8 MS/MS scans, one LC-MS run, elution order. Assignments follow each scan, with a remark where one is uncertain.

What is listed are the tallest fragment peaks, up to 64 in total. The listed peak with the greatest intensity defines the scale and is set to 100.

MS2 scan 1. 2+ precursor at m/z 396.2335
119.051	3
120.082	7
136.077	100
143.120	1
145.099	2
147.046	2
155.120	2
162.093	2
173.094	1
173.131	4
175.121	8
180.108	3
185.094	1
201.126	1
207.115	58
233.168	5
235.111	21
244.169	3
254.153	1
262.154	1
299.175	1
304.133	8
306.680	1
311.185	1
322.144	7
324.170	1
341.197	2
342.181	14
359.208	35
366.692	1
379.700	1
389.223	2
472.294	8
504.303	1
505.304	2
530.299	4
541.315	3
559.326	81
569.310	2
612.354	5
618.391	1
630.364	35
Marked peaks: no assignments
Proposed peptide: no reliable match
Precursor neutral mass: 790.452 Da

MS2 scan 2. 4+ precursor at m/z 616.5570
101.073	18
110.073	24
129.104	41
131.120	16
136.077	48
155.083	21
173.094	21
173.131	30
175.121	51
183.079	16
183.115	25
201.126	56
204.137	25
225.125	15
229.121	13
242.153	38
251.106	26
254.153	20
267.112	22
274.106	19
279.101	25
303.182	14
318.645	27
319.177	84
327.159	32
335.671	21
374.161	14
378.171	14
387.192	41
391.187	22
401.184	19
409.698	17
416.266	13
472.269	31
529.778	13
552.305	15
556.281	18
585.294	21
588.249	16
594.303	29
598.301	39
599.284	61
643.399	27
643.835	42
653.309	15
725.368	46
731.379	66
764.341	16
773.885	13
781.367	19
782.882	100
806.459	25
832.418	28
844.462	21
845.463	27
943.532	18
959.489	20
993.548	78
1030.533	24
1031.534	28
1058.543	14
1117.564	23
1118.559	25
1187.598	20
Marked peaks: {"782.882": "y_12++", "175.121": "y_1", "136.077": "Imm-Y", "725.368": "y_11++", "643.835": "y_10++", "327.159": "b_6-H2O++", "472.269": "y_7++", "594.303": "y_9++", "832.418": "y_13++", "643.399": "y_5", "806.459": "y_6", "110.073": "Imm-H", "391.187": "b_7-H2O++", "585.294": "y_9-H2O++", "173.094": "a_2", "1187.598": "y_9", "781.367": "b_7-H2O", "101.073": "Imm-Q", "943.532": "y_7", "183.079": "b_2-H2O", "653.309": "b_6-H2O", "1058.543": "y_8", "378.171": "int VDY", "303.182": "y_2", "773.885": "y_12-H2O++", "416.266": "y_3", "529.778": "y_8++"}
Proposed peptide: EANKNNQVDYVEDHYNLIQR isolated at M+1 99%
Precursor neutral mass: 2462.199 Da (M+1 peak)

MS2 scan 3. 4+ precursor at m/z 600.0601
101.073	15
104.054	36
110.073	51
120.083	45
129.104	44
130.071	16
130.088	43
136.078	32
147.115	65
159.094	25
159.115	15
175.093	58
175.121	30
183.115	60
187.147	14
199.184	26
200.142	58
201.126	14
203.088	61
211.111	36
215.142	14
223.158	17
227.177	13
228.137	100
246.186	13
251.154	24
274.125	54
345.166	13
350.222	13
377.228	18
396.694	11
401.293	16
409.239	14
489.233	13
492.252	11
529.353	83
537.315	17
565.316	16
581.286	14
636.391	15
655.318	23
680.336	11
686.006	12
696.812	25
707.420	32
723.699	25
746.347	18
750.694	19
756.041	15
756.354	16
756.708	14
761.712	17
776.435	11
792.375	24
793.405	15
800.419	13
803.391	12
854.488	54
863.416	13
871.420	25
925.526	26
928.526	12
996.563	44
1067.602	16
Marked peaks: {"228.137": "b_2", "147.115": "y_1", "183.115": "int TV-H2O", "200.142": "a_2", "110.073": "Imm-H", "129.104": "y_1-H2O", "130.088": "y_1-NH3", "211.111": "b_2-NH3", "104.054": "Imm-M", "136.078": "Imm-Y", "159.094": "Imm-W", "723.699": "y_18+++", "696.812": "y_11++", "871.420": "y_14++", "792.375": "y_6", "251.154": "int HI", "655.318": "y_5", "750.694": "b_19+++", "746.347": "y_12++", "377.228": "y_3", "761.712": "y_19+++", "223.158": "int HI-CO", "201.126": "int TV", "581.286": "y_14+++", "350.222": "int VHI", "863.416": "y_7", "246.186": "y_2", "489.233": "y_8++", "686.006": "y_17+++", "492.252": "y_4", "396.694": "y_6++"}
Proposed peptide: LNLNTVHIVWNDNAHYDMVK isolated at M+1 98%
Precursor neutral mass: 2396.211 Da (M+1 peak)

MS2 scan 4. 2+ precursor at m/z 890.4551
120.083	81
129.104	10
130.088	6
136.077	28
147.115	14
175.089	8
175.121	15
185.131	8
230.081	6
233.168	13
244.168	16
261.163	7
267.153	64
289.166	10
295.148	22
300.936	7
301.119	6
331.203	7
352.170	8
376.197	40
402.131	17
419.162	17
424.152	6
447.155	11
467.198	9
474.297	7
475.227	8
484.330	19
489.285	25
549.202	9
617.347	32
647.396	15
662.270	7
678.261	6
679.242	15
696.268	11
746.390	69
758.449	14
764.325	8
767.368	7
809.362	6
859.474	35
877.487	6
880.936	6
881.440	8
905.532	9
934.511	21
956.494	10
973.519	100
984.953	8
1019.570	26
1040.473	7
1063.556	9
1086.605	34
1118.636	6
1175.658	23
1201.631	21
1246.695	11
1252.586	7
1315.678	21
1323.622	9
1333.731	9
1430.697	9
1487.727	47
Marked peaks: {"120.083": "Imm-F", "147.115": "y_1", "129.104": "y_1-H2O", "1323.622": "y_11", "185.131": "b_2", "881.440": "precursor-NH3++", "1252.586": "y_10", "767.368": "y_6", "130.088": "y_1-NH3"}
Proposed peptide: LAASLADELQFDETQK isolated at M+1 65%
Precursor neutral mass: 1778.896 Da (M+1 peak)

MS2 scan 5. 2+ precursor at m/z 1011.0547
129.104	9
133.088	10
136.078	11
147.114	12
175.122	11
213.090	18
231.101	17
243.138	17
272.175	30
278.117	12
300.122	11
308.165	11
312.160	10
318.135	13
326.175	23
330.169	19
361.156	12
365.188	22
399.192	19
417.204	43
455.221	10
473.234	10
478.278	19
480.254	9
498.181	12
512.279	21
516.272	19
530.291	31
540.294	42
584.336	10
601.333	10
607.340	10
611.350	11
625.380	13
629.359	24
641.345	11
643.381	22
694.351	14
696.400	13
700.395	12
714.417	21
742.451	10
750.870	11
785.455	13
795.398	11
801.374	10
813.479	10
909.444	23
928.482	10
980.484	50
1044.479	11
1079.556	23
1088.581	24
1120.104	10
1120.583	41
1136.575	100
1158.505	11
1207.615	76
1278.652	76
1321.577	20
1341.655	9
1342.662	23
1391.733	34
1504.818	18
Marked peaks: {"1136.575": "y_11", "1207.615": "y_12", "1278.652": "y_13", "980.484": "y_9", "417.204": "b_4", "1391.733": "y_14", "629.359": "b_6", "909.444": "y_8", "1079.556": "y_10", "365.188": "y_3", "399.192": "b_4-H2O", "330.169": "int TEV", "478.278": "y_4", "516.272": "b_5", "1504.818": "y_15", "213.090": "int TE-H2O", "231.101": "int TE", "243.138": "int EL", "694.351": "y_6", "318.135": "int STE", "147.114": "y_1", "300.122": "int STE-H2O", "795.398": "y_7", "611.350": "b_6-H2O", "813.479": "b_8", "312.160": "int TEV-H2O", "742.451": "b_7", "129.104": "y_1-H2O"}
Proposed peptide: VSTEVLLAAGVANTSELSMK isolated at M+1 99%
Precursor neutral mass: 2020.095 Da (M+1 peak)

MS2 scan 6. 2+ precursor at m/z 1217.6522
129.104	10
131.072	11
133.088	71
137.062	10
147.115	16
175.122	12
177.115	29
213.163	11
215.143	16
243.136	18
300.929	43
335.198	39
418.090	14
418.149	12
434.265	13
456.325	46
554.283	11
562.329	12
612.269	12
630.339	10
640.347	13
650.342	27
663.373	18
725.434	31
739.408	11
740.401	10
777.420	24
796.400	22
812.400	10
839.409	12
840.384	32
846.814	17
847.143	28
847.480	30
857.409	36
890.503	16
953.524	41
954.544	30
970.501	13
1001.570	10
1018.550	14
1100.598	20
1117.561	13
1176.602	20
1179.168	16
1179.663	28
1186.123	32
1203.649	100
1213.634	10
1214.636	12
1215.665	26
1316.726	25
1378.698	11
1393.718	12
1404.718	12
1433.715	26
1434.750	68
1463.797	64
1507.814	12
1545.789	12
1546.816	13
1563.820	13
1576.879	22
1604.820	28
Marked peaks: {"1203.649": "y_11", "1463.797": "y_13", "335.198": "y_3", "857.409": "b_8", "840.384": "b_8-NH3", "1316.726": "y_12", "777.420": "y_7", "1576.879": "y_14", "663.373": "y_6", "890.503": "y_8", "147.115": "y_1", "1018.550": "y_9", "434.265": "y_4", "970.501": "b_9", "1117.561": "b_10", "562.329": "y_5", "1214.636": "b_11-NH3 isotope", "612.269": "b_6-H2O", "839.409": "b_8-H2O", "1213.634": "b_11-NH3", "129.104": "y_1-H2O"}
Proposed peptide: N[+0.9840]GIENTNLIFIGQQLNTQVSTK isolated at M+1 70%; NGIEN[+0.9840]TNLIFIGQQLNTQVSTK isolated at M+1 10%; NGIENTN[+0.9840]LIFIGQQLNTQVSTK isolated at M+1 10%
Precursor neutral mass: 2433.290 Da (M+1 peak)

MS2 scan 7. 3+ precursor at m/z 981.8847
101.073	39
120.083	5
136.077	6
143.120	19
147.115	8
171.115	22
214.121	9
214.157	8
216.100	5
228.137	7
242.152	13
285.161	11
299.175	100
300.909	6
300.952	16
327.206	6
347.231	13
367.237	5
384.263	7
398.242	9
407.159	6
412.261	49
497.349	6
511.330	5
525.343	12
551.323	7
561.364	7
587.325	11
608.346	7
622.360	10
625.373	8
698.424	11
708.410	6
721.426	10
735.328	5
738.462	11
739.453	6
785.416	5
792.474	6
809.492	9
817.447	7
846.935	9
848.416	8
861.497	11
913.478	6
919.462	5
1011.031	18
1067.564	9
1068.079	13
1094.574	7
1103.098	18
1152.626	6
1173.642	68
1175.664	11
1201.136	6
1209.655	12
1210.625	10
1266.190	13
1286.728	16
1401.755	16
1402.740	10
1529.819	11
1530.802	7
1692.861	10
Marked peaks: {"299.175": "b_3", "1173.642": "y_10", "412.261": "b_4", "101.073": "Imm-Q", "171.115": "b_2", "143.120": "a_2", "1103.098": "y_20++", "1011.031": "y_18++", "1286.728": "y_11", "1401.755": "y_12", "1266.190": "y_23++", "347.231": "y_3", "242.152": "int LQ", "1209.655": "y_22++", "525.343": "b_5", "698.424": "y_6", "285.161": "int NVA", "587.325": "y_10++", "738.462": "b_7", "1529.819": "y_13", "861.497": "y_7", "721.426": "b_7-NH3", "622.360": "b_6-NH3", "1692.861": "y_14", "398.242": "int INVA", "846.935": "y_14++", "214.121": "int NV", "809.492": "b_8", "1067.564": "y_19++", "147.115": "y_1", "214.157": "int LQ-CO", "1094.574": "y_20-NH3++", "384.263": "a_4", "561.364": "y_5", "228.137": "int IN", "1201.136": "y_22-NH3++", "327.206": "int INV", "136.077": "Imm-Y", "1152.626": "y_21++", "792.474": "b_8-NH3", "497.349": "a_5", "407.159": "int YQD", "216.100": "int SQ"}
Proposed peptide: GLQIINVALGGTLYQDLPSQYHTLTVK isolated at M+1 99%
Precursor neutral mass: 2942.632 Da (M+1 peak)

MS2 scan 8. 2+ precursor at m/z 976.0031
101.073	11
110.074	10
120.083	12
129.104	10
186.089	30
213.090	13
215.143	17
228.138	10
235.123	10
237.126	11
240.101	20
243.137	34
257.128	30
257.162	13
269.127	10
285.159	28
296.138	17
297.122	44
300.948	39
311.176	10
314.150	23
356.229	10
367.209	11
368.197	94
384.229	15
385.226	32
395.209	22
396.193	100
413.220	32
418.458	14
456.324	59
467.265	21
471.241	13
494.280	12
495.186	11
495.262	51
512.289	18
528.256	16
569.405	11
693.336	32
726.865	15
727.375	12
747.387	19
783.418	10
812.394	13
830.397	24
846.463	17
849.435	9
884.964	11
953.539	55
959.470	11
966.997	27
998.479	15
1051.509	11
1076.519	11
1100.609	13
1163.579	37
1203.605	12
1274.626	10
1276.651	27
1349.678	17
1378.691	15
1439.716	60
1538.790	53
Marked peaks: {"396.193": "b_5-NH3", "1439.716": "y_12", "1538.790": "y_13", "495.262": "b_6-NH3", "297.122": "b_4-NH3", "1163.579": "y_10", "385.226": "a_5", "413.220": "b_5", "693.336": "y_6", "257.128": "b_3", "186.089": "b_2", "285.159": "int GAGV", "1276.651": "y_11", "966.997": "precursor-H2O++", "830.397": "y_7", "314.150": "b_4", "395.209": "b_5-H2O", "240.101": "b_3-NH3", "512.289": "b_6", "296.138": "b_4-H2O", "528.256": "int PDIMA", "812.394": "y_7-H2O", "213.090": "int PD", "471.241": "int SVFH", "494.280": "b_6-H2O", "727.375": "b_14-NH3++", "120.083": "Imm-F", "101.073": "a_1", "237.126": "y_2", "228.138": "int AGV", "783.418": "b_15-H2O++", "110.074": "Imm-H", "235.123": "int HP", "849.435": "b_16-NH3++"}
Proposed peptide: QGAGVVYLSVFHPDIMAF 99%
Precursor neutral mass: 1949.992 Da

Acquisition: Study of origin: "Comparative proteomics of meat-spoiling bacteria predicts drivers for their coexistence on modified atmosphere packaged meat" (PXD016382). Proteolysis was carried out with trypsin. Spectra were acquired by HCD fragmentation; the instrument was Q Exactive HF-X.